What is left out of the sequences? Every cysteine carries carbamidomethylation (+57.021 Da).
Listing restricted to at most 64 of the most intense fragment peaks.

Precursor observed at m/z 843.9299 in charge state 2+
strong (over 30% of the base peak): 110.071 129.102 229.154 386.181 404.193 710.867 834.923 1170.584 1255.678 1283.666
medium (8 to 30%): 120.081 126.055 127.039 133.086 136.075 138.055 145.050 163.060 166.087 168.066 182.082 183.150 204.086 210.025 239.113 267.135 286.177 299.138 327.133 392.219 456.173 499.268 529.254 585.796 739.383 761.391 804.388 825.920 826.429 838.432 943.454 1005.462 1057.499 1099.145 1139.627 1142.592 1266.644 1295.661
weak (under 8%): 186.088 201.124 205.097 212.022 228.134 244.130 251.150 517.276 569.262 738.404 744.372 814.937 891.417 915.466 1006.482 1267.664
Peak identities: 166.087 (y1+ +F), 267.135 (y2+ +T), 404.193 (y3+ +H), 517.276 (y4+ +I), 186.088 (b2+ +NA), 943.454 (b9+), 1057.499 (b10+ +N), 529.254 (b10++), 1170.584 (b11+ +L), 585.796 (b11++), 1283.666 (b12+ +I), 710.867 (b13++ +H), 761.391 (b14++ +T), 386.181 (y3-H2O+), 499.268 (y4-H2O+), 327.133 (b4-NH3+), 1266.644 (b12-NH3+), 915.466 (a9+), 1142.592 (a11+), 1255.678 (a12+), 834.923 (prec-H2O++), 228.134 (int. IN), 239.113 (int. HT), 251.150 (int. IH), 110.071 (Imm-H), 120.081 (Imm-F)
What it could be:
  NASARDNTINLIHTF - 0.99
Modified residues: none | Formula: C72H115N23O24 | Calculated monoisotopic mass: 1685.8485 Da | Mass error: -1.9 ppm | Share of listed intensity explained: 60% | From protein: Actin-related protein 2/3 complex subunit 2 (ARPC2, O15144) | Location: 233-247 | Organism: Homo sapiens | Precursor neutral mass: 1685.845 Da | Specificity: one end was not made by the enzyme | Order taken from the database: N1-A2, S3-I9

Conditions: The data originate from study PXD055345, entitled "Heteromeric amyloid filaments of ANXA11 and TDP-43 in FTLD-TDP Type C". Species: Homo sapiens. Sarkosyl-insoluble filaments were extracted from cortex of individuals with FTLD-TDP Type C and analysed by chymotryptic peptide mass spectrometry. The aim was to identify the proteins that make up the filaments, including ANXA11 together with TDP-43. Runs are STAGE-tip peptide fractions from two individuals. Conditions of this sample: material: prefrontal cortex, sarkosyl-insoluble filament extract; clinical group: FTLD-TDP type C; extract: sarkosyl-insoluble, chymotrypsin digest; fraction: 4. The protein sample was treated with chymotrypsin for digestion. Acquisition details: instrument Q Exactive Plus, fragmentation HCD.